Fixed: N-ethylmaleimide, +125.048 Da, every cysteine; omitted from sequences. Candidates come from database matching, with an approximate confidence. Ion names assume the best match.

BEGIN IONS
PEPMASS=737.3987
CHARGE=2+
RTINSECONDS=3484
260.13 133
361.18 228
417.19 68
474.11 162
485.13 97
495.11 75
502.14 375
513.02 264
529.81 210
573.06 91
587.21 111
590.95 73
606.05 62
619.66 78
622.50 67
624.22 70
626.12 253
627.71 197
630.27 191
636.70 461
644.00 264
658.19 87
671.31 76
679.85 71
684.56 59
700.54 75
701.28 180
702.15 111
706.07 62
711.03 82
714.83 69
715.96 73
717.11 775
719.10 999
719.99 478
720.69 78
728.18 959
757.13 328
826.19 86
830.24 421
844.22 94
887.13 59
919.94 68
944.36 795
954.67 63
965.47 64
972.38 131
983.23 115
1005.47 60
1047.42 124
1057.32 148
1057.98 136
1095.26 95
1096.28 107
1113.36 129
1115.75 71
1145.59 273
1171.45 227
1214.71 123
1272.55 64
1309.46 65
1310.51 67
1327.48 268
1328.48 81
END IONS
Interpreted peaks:
260.13  y2 +LK
361.18  y3 +T
474.11  y4 +L
587.21  y5 +L
830.24  y7 +NE
944.36  y8 +N
1057.32  y9 +I
1171.45  y10 +N
1272.55  y11 +T
636.70  y11(2+)
417.19  b4
644.00  b6 +IN
887.13  b8 +NE
1113.36  b10 +LL
1327.48  b12 +TL
627.71  y11-H2O(2+)
513.02  b5-NH3
626.12  b6-H2O
983.23  b9-NH3
1095.26  b10-H2O
1096.28  b10-NH3
1309.46  b12-H2O
1310.51  b12-NH3
502.14  a5
529.81  b5 or y9(2+)
728.18  precursor-H2O(2+)
1328.48  b12 13C
Plausible peptides:
1) SNTNINNELLTLK - 99%
PTMs: none | Formula: C62H108N18O23 | Precursor mass error: -0.4 ppm | Bonds covered: 10 of 12 | Order taken from the database: S1-N2, N7-E8

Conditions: Enzyme used for proteolysis: trypsin. Spectra from Orbitrap Fusion Lumos, fragmentation method CID. Expect fragment mass errors of up to 0.5 m/z.